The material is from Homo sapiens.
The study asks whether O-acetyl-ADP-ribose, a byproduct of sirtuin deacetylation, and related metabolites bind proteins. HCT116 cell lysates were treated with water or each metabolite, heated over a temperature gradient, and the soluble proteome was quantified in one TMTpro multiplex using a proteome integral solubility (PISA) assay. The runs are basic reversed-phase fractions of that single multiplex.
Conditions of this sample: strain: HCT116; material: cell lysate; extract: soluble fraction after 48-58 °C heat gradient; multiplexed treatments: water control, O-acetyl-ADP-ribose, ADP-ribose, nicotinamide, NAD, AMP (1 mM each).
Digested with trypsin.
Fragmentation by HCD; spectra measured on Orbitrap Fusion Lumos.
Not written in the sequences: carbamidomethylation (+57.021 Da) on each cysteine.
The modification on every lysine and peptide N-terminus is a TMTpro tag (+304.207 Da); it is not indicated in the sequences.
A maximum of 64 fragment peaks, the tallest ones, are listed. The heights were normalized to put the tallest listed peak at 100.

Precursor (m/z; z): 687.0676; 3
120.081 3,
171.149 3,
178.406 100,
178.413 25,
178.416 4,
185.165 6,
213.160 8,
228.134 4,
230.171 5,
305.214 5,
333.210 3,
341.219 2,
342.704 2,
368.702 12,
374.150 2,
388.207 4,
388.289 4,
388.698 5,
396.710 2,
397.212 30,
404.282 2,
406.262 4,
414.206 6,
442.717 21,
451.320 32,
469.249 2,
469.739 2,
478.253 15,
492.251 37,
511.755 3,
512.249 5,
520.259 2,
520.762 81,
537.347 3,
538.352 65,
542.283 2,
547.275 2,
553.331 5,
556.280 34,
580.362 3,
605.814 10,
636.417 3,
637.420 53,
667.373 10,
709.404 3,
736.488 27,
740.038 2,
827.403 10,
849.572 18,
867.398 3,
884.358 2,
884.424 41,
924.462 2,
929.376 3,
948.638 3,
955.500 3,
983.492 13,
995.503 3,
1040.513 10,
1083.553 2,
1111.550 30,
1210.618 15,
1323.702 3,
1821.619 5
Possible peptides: {"TFNCGVGAVLVVSK": "99%"}
Cleavages seen: 13 of 13
Marked peaks:
y1 451.320
y2 538.352
y3 637.420
y4 736.488
y5 849.572
y6 948.638
b1 406.262
b2 553.331
b3 667.373
b4 827.403
b5 884.424
b6 983.492
b7 1040.513
b8 1111.550
b9 1210.618
b10 1323.702
b5-NH3 867.398
a6 955.500
a8 1083.553
internal VL-CO 185.165
internal VL 213.160
internal VGA 228.134
internal GAVL 341.219
internal CGVG 374.150
Imm-F 120.081
whole tag 305.214